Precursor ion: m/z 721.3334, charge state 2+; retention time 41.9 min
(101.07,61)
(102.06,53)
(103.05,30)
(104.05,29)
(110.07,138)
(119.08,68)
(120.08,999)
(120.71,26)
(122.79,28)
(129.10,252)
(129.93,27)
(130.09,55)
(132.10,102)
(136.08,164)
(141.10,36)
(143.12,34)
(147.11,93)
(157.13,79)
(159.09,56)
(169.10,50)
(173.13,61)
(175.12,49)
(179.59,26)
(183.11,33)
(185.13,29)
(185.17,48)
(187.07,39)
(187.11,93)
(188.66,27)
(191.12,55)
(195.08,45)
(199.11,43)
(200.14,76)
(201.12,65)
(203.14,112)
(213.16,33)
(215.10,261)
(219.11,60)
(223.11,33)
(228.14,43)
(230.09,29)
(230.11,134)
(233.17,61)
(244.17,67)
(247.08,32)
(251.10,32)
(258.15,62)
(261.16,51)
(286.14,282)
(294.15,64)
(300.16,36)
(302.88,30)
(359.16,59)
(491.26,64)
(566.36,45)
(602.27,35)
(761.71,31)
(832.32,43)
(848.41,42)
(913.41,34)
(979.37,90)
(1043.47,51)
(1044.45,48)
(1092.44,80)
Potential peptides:
1. TQEKDDDM(ox)LFAL, probability 0.99
Mods: oxidation on M8
Chemical formula: C61H96N14O24S
Monoisotopic mass: 1440.6443 Da
Protein's organism: Homo sapiens
Precursor neutral mass: 1440.652 Da
Order not fixed by the main ion series: T1-Q2, K4-D5
Assigned peaks: 101.07: imm(Q) | 102.06: imm(E) | 104.05: imm(M) | 120.08: imm(F) | 132.10: y1 | 185.13: y2-H2O | 203.14: y2 | 230.11: b2 | 359.16: b3 | 602.27: b5 | 832.32: b7 | 979.37: b8 | 1092.44: b9

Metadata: This sample is of Homo sapiens origin. The sample: material: primary hepatic stellate cells; treatment: vehicle (PBS); time: 1 h; extract: anti-His tag co-immunoprecipitation. Enzyme used for proteolysis: trypsin. The instrument was Orbitrap Fusion, and the fragmentation method was HCD.